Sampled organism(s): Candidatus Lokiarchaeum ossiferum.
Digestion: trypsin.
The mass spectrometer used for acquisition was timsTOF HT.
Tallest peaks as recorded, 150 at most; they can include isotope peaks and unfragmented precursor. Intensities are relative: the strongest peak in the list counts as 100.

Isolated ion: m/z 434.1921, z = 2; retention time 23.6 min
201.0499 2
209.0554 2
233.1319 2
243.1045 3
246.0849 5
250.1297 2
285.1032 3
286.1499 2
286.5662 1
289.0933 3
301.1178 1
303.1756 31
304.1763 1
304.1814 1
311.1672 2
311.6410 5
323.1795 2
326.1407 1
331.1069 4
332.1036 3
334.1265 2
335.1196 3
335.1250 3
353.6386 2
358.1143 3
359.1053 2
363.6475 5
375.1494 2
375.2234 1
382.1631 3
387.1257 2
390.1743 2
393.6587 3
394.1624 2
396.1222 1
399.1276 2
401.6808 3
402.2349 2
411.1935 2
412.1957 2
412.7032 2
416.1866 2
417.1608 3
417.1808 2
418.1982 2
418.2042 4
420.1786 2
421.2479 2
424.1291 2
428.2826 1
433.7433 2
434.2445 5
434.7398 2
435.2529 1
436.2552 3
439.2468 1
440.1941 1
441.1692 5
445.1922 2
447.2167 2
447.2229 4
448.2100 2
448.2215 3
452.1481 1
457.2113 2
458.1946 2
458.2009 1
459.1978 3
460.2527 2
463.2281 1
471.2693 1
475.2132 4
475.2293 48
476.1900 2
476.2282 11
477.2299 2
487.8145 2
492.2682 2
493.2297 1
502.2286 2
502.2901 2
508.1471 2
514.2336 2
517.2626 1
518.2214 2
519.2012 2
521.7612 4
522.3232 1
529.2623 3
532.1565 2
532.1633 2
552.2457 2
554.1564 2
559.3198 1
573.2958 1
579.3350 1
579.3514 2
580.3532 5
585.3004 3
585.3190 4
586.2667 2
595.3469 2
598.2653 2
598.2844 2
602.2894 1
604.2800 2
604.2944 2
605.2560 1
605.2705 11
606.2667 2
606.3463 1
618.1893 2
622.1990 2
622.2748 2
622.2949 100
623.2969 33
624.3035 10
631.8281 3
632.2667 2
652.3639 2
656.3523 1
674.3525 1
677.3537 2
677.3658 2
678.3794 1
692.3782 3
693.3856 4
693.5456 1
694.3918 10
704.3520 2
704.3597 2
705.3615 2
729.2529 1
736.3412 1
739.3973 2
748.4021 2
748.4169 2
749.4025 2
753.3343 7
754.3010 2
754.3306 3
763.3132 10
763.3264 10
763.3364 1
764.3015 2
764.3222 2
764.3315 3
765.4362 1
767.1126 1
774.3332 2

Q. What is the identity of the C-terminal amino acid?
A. Arginine (R).

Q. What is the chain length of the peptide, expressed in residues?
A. Peptide length = 7 residues.

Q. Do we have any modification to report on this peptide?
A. Modifications to report: none.

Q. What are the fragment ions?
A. 303.1756 y2; 418.2042 y3; 475.2293 y4; 622.2949 y5; 753.3343 y6; 286.1499 y2-NH3; 457.2113 y4-H2O; 458.1946 y4-NH3; 604.2800 y5-H2O; 605.2705 y5-NH3; 375.1494 b3-H2O; 304.1763 y2 isotope; 304.1814 y2 isotope; 476.2282 y4 isotope; 477.2299 y4 2nd isotope; 623.2969 y5 isotope; 624.3035 y5 2nd isotope; 754.3306 y6 isotope

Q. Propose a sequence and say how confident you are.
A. {"NMFGDQR": 0.99}

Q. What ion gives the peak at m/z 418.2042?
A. It is y3 at m/z 418.2042: the last 3 residues (DQR), charge 1+.

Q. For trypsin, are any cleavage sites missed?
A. None present.

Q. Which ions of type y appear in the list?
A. y2, y3, y4, y5 and y6.